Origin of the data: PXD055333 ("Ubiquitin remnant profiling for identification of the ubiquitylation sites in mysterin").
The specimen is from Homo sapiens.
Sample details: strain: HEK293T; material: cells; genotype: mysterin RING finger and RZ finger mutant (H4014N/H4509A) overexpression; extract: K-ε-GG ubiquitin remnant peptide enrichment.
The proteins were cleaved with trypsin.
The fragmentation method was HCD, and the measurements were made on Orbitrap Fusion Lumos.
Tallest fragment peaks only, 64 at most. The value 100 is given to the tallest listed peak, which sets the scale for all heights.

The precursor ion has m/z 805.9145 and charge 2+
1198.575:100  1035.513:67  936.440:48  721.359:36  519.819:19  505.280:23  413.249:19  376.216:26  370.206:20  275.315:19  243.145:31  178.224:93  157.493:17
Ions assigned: 376.216 = y3+, 936.440 = y8+, 1035.513 = y9+, 1198.575 = y10+, 413.249 = b3+
Rank 1: AVK[GG]YVEC[Carbamidomethyl]SALTQK 90%
PTMs: a diglycine remnant of ubiquitin on K3 and carbamidomethylation on C7
Monoisotopic mass: 1609.8134 Da
Share of listed intensity explained: 50%
Bonds covered: 4 of 12
Source protein: Cell division control protein 42 homolog (CDC42, P60953)
Observed mass: 1609.814 Da
Order taken from the database: A1-K3, E6-L10, T11-K13